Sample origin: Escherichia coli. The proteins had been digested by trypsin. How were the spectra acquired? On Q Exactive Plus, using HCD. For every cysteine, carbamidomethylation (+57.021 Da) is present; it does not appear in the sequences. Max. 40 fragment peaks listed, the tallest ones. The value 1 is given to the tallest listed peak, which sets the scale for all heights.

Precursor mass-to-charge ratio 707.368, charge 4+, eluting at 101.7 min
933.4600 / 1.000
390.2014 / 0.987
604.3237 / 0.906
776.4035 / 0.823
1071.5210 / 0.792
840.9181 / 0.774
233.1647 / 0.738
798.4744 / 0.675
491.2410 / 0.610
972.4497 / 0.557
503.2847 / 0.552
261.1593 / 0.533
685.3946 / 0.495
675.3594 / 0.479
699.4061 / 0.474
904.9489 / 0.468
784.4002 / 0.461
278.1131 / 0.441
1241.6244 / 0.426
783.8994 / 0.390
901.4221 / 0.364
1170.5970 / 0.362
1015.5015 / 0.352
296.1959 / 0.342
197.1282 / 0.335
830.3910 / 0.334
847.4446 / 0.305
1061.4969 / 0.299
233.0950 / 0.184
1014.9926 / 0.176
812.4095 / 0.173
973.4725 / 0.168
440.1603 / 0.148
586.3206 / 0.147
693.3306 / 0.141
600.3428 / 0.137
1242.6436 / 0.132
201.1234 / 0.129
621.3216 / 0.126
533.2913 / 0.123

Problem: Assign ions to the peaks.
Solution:
533.2913	y(5)
901.4221	y(8) +AHC
972.4497	y(9) +A
1071.5210	y(10) +V
1170.5970	y(11) +V
1241.6244	y(12) +A
621.3216	y(12)++
783.8994	y(15)++ +PDL
812.4095	y(16)++ +G
840.9181	y(17)++ +G
904.9489	y(19)++ +GA
933.4600	y(20)++ +G
1014.9926	y(21)++ +Y
261.1593	b(2) +FI
390.2014	b(3) +E
503.2847	b(4) +I
600.3428	b(5) +P
699.4061	b(6) +V
798.4744	b(7) +V
1242.6436	b(13)-H2O
233.1647	a(2)
197.1282	internal PV
201.1234	internal LS
278.1131	internal YGG
296.1959	internal PVV
784.4002	y(15)++ 13C
1015.5015	y(21)++ 13C

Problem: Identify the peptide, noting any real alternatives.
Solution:
1. FIEIPVVYGGAGGPDLAVVAAHCGLSEK: near certain